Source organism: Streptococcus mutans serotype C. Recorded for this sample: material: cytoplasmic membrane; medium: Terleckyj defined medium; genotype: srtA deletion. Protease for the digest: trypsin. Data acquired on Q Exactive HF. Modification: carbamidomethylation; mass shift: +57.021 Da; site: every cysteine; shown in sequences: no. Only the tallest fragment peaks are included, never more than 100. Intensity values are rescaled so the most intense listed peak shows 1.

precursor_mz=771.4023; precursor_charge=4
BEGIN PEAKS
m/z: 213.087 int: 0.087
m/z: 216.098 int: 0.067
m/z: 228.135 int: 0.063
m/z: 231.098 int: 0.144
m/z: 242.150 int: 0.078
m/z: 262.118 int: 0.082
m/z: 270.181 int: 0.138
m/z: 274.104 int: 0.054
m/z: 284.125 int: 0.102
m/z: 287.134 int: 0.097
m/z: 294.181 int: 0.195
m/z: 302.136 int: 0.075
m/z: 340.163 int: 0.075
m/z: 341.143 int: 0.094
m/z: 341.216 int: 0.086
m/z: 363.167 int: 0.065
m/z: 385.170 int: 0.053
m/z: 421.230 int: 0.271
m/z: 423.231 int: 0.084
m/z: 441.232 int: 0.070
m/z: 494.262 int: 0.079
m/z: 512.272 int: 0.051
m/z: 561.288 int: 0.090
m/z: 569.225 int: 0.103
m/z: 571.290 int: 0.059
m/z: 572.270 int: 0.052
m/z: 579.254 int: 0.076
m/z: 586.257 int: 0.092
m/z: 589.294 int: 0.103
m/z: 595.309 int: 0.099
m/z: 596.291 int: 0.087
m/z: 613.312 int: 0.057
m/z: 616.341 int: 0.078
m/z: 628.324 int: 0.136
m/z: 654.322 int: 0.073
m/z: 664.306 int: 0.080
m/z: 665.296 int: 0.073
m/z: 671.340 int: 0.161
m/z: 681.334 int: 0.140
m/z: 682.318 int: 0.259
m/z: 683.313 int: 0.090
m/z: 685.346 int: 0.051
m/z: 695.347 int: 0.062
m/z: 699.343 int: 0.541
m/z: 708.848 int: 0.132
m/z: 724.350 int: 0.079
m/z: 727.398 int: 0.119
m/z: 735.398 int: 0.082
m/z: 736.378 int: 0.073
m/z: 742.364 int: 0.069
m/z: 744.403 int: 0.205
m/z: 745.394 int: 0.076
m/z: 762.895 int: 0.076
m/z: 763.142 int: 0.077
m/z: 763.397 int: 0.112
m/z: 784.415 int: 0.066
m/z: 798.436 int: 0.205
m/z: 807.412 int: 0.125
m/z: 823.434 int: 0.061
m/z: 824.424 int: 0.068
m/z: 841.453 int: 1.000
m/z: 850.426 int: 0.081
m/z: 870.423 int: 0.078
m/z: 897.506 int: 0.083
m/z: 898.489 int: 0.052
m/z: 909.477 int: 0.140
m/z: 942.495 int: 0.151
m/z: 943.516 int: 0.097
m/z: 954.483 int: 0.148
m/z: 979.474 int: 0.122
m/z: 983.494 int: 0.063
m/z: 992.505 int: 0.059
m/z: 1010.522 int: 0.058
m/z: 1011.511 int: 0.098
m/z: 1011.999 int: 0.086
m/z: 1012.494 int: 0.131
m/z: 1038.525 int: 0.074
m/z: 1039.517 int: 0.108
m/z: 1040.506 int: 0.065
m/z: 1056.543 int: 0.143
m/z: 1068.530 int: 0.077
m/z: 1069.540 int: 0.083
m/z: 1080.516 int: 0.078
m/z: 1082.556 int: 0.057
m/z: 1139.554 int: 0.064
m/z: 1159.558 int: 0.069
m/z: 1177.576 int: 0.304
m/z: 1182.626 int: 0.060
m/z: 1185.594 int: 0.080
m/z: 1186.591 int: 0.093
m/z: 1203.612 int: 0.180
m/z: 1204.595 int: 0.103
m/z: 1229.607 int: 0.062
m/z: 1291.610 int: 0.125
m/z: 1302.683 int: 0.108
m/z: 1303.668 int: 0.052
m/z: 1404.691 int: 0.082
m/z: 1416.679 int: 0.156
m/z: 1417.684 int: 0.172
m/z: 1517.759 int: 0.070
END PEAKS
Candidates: {"AGAGTNNIPITEATEAGIVVFNTPGANANAVK": 0.90}
Modifications: none
Intensity explained: 42%
Protein match: D-3-phosphoglycerate dehydrogenase (IGS65_000500, A0AAX1K2S6)
Species: Streptococcus mutans
Neutral mass: 3081.580 Da
Order not shown by the fragments: A1-N7, P9-I10, E12-V19, G25-A26, N27-K32
Annotated peaks:
| m/z | ion |
|---|---|
| 242.150 | int. AGI |
| 270.181 | int. GIV |
| 284.125 | int. TEA-H2O |
| 287.134 | int. GAGT |
| 302.136 | int. TEA |
| 340.163 | b5-H2O+ |
| 341.216 | int. AGIV |
| 363.167 | int. FNT |
| 421.230 | y9++ |
| 441.232 | int. PITE |
| 512.272 | int. PITEA |
| 569.225 | b7-NH3+ |
| 586.257 | b7+ |
| 616.341 | y6+ |
| 681.334 | b8-H2O+ |
| 682.318 | b8-NH3+ |
| 699.343 | b8+ |
| 744.403 | y8+ |
| 824.424 | y9-NH3+ |
| 841.453 | y9+ |
| 909.477 | b10+ |
| 942.495 | y10+ |
| 1010.522 | b11+ |
| 1038.525 | y11-H2O+ |
| 1039.517 | y11-NH3+ |
| 1056.543 | y11+ |
| 1185.594 | y12-H2O+ |
| 1186.591 | y12-NH3+ |
| 1203.612 | y12+ |
| 1302.683 | y13+ |
Likely interfering peptide: SADPAGDFWLGSGEKFPPMHFAFNAQTR [z=4] - b3+ 274.104, y7+ 807.412, y8+ 954.483, y12+ 1416.679